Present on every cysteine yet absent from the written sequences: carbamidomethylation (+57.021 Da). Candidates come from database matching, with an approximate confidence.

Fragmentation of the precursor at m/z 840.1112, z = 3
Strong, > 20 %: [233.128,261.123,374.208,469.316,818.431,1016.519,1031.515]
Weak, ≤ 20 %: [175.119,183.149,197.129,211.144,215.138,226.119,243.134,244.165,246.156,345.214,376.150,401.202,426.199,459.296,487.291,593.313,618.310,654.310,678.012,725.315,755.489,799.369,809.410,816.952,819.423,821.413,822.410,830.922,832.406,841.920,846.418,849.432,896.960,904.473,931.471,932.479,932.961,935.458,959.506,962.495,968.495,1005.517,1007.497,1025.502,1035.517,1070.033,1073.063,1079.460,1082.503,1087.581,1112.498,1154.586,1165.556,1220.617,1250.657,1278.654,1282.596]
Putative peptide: IPYLPAAGEVEQYKLVESADTPK
Match probability: 99%
Runners-up: none close
Calculated monoisotopic mass: 2517.3003 Da
Precursor error: +4.6 ppm
Bond coverage: 12 of 22
Protein's organism: Homo sapiens
Neutral mass: 2517.312 Da
Residues whose order the peaks leave open: I1-P2, P5-A6, G8-Q12, V16-E17, S18-D20, P22-K23
Assigned peaks: {"183.149": "a2", "211.144": "b2", "244.165": "y2", "345.214": "y3", "374.208": "b3", "426.199": "internal PAAGE", "459.296": "a4", "487.291": "b4", "618.310": "y6", "846.418": "y8", "896.960": "y16 2+", "932.479": "y17 2+", "959.506": "y9", "1007.497": "y19-H2O 2+", "1016.519": "y19 2+", "1073.063": "y20 2+", "1087.581": "y10", "1154.586": "y21 2+", "1250.657": "y11"}

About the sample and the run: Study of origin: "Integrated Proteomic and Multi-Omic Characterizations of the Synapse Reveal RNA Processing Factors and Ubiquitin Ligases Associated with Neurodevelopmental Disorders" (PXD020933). The study covers Homo sapiens and Mus musculus. The sample: strain: hiPSC-derived induced neurons; material: induced neurons; time: 3 weeks; extract: postsynaptic density fraction. Proteolysis: trypsin. Fragmentation by HCD; spectra measured on Q Exactive.